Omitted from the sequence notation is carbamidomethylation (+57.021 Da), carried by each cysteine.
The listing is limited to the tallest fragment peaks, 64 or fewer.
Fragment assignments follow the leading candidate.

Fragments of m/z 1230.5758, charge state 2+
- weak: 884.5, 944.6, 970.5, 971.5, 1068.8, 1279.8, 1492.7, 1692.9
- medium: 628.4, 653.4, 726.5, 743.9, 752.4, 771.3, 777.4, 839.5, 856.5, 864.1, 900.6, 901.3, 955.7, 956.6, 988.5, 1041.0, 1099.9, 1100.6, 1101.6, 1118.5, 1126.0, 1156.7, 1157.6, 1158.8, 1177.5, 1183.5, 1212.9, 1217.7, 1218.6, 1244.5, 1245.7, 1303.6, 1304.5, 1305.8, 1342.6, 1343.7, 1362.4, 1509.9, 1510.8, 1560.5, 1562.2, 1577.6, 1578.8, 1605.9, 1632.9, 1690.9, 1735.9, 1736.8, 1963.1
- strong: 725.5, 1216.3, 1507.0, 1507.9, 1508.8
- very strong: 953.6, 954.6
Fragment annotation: y5 (628.4), y6 +P (725.5), y7 +M (856.5), y8 +P (953.6), y10 +GF (1157.6), y15 (1690.9), b8 (901.3), b9 +S (988.5), b11 +EV (1216.3), b12 +S (1303.6), b14 +GF (1507.9), b16 +PM (1735.9), y7-NH3 (839.5), b6-H2O (653.4), b7-H2O (752.4), b8-NH3 (884.5), b9-H2O (970.5), b13-H2O (1342.6), y9 or b10-NH3 (1100.6), y12 or b13-NH3 (1343.7), y6 isotope (726.5), b12 isotope (1304.5), b14 isotope (1508.8), b16 isotope (1736.8)
First choice: [Gln->pyro-Glu]-QTEVETVMSEVSGFPMPQLDPR (secure)
Formula: C106H166N26O37S2
Calculated monoisotopic mass: 2459.1349 Da
Share of listed intensity explained: 51%
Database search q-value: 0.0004
Measured neutral mass: 2459.137 Da

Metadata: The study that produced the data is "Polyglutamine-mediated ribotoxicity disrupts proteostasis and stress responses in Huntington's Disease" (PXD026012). Species listed for the study: Homo sapiens and Mus musculus. Conditions of this sample: method: CID, ion trap MS/MS peak list (MaxQuant). Proteolytic enzyme: trypsin. Fragment m/z values are accurate only to about 0.5.